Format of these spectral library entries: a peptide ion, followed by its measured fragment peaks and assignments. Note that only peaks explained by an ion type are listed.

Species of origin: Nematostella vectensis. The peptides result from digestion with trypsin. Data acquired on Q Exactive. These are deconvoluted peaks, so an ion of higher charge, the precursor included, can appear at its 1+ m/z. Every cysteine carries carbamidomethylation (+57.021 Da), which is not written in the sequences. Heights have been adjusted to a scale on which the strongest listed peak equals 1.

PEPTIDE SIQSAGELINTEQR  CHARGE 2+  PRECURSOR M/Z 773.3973
173.129  0.73 a2
175.119  0.16 y1
187.072  0.07 int. GE
188.103  0.03 int. QS-CO
198.087  0.13 int. QS-H2O
201.123  0.30 b2
216.098  0.17 int. QS
300.155  0.05 int. GEL
303.177  0.23 y2
311.172  0.04 b3-H2O
329.181  0.20 b3
398.202  0.06 b4-H2O
416.216  0.06 b4
432.220  0.05 y3
469.243  0.07 b5-H2O
533.268  0.13 y4
630.281  0.07 y5-NH3
647.308  0.48 y5
760.394  0.56 y6
873.478  0.43 y7
1002.520  0.05 y8
1059.542  1.00 y9
1130.582  0.33 y10
1217.612  0.75 y11
1327.660  0.44 y12-H2O
1345.681  0.05 y12
Match confidence: almost certain

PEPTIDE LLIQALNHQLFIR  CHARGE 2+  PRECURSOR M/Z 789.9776
110.071  0.08 H immonium
120.081  0.33 F immonium
175.119  0.16 y1
199.180  0.19 a2
227.176  0.32 b2
242.150  0.09 int. IQ
288.202  0.07 y2
313.186  0.07 int. IQA
340.261  0.05 b3
355.235  0.04 int. LIQ
426.273  0.06 int. LIQA
435.272  0.07 y3
539.360  0.06 b5
548.358  0.04 y4
676.414  0.09 y5
813.471  0.15 y6
903.540  0.04 b8
927.519  0.23 y7
1040.596  0.23 y8
1111.638  0.38 y9
1239.699  0.32 y10
1335.764  0.06 y11-NH3
1352.784  0.37 y11
1465.872  0.04 y12
1578.948  1.00 prec
Match confidence: almost certain

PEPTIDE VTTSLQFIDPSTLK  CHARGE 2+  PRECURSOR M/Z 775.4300
120.081  0.24 F immonium
129.102  0.18 y1-H2O
130.087  0.11 y1-NH3
147.113  0.23 y1
173.129  0.17 a2
183.113  0.12 b2-H2O
185.092  0.10 int. PS
201.123  0.18 b2
242.150  0.09 int. LQ
260.197  0.09 y2
284.160  0.23 b3-H2O
326.171  0.07 int. IDP
371.192  0.14 b4-H2O
545.330  1.00 y5
660.357  0.26 y6
675.360  0.06 y12++
773.441  0.25 y7
920.509  0.55 y8
1031.543  0.18 y9-NH3
1048.565  0.35 y9
1248.681  0.14 y11
1349.731  0.10 y12
Match confidence: almost certain

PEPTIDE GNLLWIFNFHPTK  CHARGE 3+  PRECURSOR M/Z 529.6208
110.072  0.17 H immonium
120.081  0.31 F immonium
129.102  0.12 y1-H2O
130.086  0.06 y1-NH3
147.113  0.07 y1
155.045  0.22 b2-NH3
159.092  0.38 W immonium
172.072  1.00 b2
248.160  0.07 y2
257.161  0.15 a3
268.129  0.06 b3-NH3
285.156  0.49 b3
345.213  0.43 y3
399.177  0.04 int. NFH
413.256  0.07 int. LLW
464.259  0.08 y4-H2O
482.271  0.08 y4
546.246  0.15 int. FNFH
743.379  0.28 y6
872.441  0.04 y7-H2O
890.450  1.00 y7
1003.534  0.40 y8
1172.587  0.21 y9-NH3
1189.614  0.16 y9
Match confidence: almost certain